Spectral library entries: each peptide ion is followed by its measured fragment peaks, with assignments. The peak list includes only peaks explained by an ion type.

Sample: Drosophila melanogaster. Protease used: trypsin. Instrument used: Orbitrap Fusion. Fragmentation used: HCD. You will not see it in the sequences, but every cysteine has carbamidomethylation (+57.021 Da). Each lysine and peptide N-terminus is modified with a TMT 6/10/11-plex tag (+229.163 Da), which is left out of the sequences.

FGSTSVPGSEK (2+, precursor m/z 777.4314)
230.170 / 674 [tag ion]
349.243 / 111 [a1]
376.275 / 217 [y1]
377.238 / 105 [b1]
434.260 / 59 [b2]
493.296 / 53 [a3]
505.317 / 43 [y2]
521.293 / 84 [b3]
592.349 / 54 [y3]
594.344 / 62 [a4]
622.339 / 155 [b4]
649.370 / 66 [y4]
681.377 / 124 [a5]
691.360 / 123 [b5-H2O]
709.371 / 535 [b5]
728.414 / 70 [y5-H2O]
746.424 / 999 [y5]
768.426 / 39 [p-H2O++]
780.444 / 212 [a6]
790.431 / 109 [b6-H2O]
808.440 / 297 [b6]
845.489 / 61 [y6]
932.525 / 71 [y7]
962.512 / 30 [b8]
1033.566 / 39 [y8]
1177.623 / 75 [y10]
1178.591 / 34 [b10]
Reliability: secure